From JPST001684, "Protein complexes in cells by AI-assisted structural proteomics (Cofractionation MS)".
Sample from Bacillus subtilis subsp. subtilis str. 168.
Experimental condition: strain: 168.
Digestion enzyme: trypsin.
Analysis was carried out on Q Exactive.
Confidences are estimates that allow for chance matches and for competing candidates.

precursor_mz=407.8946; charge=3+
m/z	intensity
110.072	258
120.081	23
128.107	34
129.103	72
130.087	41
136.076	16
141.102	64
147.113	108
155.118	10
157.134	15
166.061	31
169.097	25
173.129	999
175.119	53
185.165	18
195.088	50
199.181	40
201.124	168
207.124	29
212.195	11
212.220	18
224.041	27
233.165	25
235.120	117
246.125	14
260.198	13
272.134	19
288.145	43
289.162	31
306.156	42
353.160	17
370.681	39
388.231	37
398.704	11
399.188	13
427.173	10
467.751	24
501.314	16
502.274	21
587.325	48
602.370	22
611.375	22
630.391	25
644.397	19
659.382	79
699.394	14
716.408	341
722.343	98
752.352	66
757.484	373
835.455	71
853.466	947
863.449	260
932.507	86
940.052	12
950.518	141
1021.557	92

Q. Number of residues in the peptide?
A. It has 12 residues.

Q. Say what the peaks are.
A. 110.072 is immonium H; 141.102 is int(AP-CO); 169.097 is int(AP); 173.129 is a2; 175.119 is y1; 195.088 is int(HG); 201.124 is b2; 207.124 is int(PH-CO); 235.120 is int(PH); 272.134 is y2-NH3; 289.162 is y2; 306.156 is int(APH); 353.160 is int(HGGT); 388.231 is y3; 501.314 is y4; 502.274 is y10-H2O(2+); 659.382 is y6; 716.408 is y7; 835.455 is y8-H2O; 853.466 is y8; 932.507 is y9-H2O; 950.518 is y9; 1021.557 is y10

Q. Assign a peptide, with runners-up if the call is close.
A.
1. SLAPHGGTLVNR [confident, 99%]

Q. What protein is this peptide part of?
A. Sulfate adenylyltransferase (sat, O34764), residues 2 to 13.

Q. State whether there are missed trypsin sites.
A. Missed sites: 0.